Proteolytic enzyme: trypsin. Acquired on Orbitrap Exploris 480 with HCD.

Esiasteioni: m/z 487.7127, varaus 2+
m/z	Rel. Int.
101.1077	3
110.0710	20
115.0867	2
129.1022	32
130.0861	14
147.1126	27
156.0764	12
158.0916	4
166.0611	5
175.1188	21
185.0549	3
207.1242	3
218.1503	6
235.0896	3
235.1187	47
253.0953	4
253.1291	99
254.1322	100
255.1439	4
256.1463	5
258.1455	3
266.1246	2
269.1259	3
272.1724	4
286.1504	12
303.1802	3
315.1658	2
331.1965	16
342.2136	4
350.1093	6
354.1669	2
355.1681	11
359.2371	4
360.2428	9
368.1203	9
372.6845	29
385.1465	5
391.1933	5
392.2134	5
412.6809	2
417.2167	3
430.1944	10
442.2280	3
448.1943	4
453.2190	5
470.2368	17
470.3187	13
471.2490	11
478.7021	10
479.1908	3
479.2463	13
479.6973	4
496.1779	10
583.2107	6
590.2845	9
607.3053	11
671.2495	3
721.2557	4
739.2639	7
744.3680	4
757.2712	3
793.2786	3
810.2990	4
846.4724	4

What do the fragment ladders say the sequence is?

From precursor m/z 487.7127 and charge 2+, the neutral mass comes to 973.411 Da.

For the y series, read from the C-terminus and start from water plus a proton (19.018):
y1 147.1126: +128.0948 = K
y2 218.1503: +71.0377 = A
y4 392.2134: +174.0631 = tentatively A + C, or S + S, order unknown
y5 479.2463: +87.0329 = S
y6 607.3053: +128.0590 = Q
y7 744.3680: +137.0627 = H
Subtract the last y ion from the whole peptide (MH+): 230.05 = a gap consistent with D + D

b series (read from the N-terminus; start 1.007, a proton):
b? 368.1203: +367.1130 = a gap, left open
b? 496.1779: +128.0576 = Q
b? 583.2107: +87.0328 = S
b? 757.2712: +174.0605 = tentatively A + C, or S + S, order unknown
Beyond the last b ion, up to the whole peptide (MH+, less water): 199.14 = tentatively A + K, order unknown

Sequence with mass gaps: (230.05 Da)HQS(174.0605 Da)AK.

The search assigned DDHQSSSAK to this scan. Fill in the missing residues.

DD weighs 230.054, for the gap of 230.05.
SS weighs 174.064, for the gap of 174.0605.
Whole peptide: calculated 973.410 Da, measured 973.411.

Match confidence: near certain, 99%
Labelled peaks:
ion	m/z
y1	147.1126
y2	218.1503
y4	392.2134
y5	479.2463
y6	607.3053
y7	744.3680
y7^2	372.6845
y8^2	430.1944
b3	368.1203
b4	496.1779
b5	583.2107
b7	757.2712
y1-18	129.1022
y1-17	130.0861
b3-18	350.1093
b7-18	739.2639
b8-18	810.2990
prec-18^2	478.7021
Imm-K	101.1077
Imm-H	110.0710